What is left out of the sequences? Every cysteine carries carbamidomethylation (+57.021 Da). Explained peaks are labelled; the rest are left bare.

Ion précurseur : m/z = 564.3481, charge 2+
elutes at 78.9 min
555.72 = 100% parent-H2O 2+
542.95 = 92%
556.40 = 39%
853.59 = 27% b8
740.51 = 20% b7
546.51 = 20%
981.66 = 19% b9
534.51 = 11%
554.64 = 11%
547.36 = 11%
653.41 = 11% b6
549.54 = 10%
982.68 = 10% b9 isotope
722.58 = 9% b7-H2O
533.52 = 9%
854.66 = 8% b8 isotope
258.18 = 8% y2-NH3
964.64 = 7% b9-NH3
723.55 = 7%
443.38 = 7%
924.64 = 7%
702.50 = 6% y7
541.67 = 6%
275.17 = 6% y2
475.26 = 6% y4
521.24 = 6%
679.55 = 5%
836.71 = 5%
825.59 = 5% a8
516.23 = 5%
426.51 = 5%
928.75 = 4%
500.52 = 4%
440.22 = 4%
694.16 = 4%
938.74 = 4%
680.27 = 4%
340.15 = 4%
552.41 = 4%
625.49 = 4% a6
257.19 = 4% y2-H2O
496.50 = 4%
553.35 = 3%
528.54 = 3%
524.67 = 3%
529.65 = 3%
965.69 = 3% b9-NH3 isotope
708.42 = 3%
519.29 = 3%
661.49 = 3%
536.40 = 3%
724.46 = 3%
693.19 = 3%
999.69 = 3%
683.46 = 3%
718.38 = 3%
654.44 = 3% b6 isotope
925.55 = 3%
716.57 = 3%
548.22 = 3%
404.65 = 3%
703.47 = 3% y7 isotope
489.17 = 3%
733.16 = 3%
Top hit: [Carbamyl]-RLIGGLSLQK
Certainty: more likely than not

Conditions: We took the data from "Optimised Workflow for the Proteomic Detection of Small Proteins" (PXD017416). Species of origin: Bacillus subtilis subsp. subtilis str. 168. Experimental condition: strain: 168 trp+; material: cells; extract: Lys-C digest; method: LTQ Orbitrap Elite, CID. Which fragmentation method? CID. Low-resolution MS/MS; allow 0.5 m/z on fragment masses.